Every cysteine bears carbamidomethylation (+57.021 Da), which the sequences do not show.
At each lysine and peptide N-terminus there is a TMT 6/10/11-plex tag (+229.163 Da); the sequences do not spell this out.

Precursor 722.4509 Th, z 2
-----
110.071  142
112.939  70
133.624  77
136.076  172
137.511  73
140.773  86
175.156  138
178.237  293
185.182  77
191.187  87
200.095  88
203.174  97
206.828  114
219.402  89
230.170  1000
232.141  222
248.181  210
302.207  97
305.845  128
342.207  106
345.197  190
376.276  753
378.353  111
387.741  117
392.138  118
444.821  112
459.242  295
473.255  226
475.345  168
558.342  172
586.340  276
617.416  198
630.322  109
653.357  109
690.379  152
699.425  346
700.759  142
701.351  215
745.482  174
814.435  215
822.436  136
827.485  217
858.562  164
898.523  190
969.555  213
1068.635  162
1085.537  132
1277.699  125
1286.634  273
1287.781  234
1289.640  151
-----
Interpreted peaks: 376.276 = y1 +K; 475.345 = y2 +V; 617.416 = y4 +AA; 745.482 = y5 +Q; 858.562 = y6 +I; 345.197 = b1 +D; 473.255 = b2 +Q; 586.340 = b3 +L; 699.425 = b4 +I; 827.485 = b5 +Q; 898.523 = b6 +A; 969.555 = b7 +A; 1068.635 = b8 +V; 558.342 = a3; 230.170 = cleaved tag
Rank 1: DQLIQAAVK (confidence 0.99)
Modifications: only the fixed ones
Chemical formula: C59[13C]8H116N14[15N]2O18
Calculated mass: 1442.8863 Da
Precursor error: +0.7 ppm
Explained intensity: 47%
Cleavages seen: 8 of 8
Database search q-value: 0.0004
Protein match: ATP synthase mitochondrial F1 complex assembly factor 2 (ATPAF2, A0ABI8ADU1)
Protein positions: 234-242
Species: Felis catus
Neutral mass: 1442.887 Da
Order not shown by the fragments: none

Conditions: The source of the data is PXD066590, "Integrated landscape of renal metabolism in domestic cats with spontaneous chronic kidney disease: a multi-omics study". Species of origin: Felis catus. Recorded for this sample: material: kidney medulla. Enzymatic digestion was performed using trypsin. The mass spectrometer was Orbitrap Fusion Lumos.